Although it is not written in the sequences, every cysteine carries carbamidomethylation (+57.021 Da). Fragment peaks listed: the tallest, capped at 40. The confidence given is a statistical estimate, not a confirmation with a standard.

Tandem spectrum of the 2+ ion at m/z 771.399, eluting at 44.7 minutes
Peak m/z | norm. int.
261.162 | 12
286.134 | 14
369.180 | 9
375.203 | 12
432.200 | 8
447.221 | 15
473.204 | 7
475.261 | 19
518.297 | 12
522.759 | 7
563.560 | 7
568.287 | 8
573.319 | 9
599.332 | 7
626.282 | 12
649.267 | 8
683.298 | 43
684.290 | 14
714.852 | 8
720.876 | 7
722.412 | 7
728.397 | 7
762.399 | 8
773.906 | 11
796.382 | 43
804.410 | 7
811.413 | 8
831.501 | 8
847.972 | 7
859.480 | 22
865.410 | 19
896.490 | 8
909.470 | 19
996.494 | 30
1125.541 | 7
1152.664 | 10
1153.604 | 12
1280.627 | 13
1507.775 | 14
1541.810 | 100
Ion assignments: y5 = 626.282; y6 +G = 683.298; y7 +I = 796.382; y8 +L = 909.470; y9 +S = 996.494; y13++ = 714.852; b2 +LF = 261.162; b4 +EG = 447.221; b8 = 859.480; y11-NH3++ = 568.287; b7-H2O = 728.397; a8 = 831.501; prec-H2O++ = 762.399
Hits: {"LFEGVSLIGDYSNK": "99%"}
Formula: C70H108N16O23
Intensity explained: 39%
Backbone bonds with an ion: 8 of 13
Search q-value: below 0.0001
Neutral mass: 1540.783 Da
Residues whose order the peaks leave open: E3-G4, D10-K14

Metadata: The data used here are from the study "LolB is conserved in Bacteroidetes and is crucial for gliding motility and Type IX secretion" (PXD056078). In terms of species, the sample is from Flavobacterium johnsoniae. Outer membrane fractions of Flavobacterium johnsoniae wild type and lolA1 or lolB1 deletion strains grown in rich CYE medium were compared by label-free proteomics. The aim was to see which outer membrane proteins and lipoproteins, especially gliding and Type IX secretion components, depend on LolA1 and LolB1. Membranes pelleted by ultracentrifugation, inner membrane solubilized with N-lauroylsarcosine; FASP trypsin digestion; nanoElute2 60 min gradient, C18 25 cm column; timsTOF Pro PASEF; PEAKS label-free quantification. Digestion enzyme: trypsin. The experiment used timsTOF Pro as its mass spectrometer.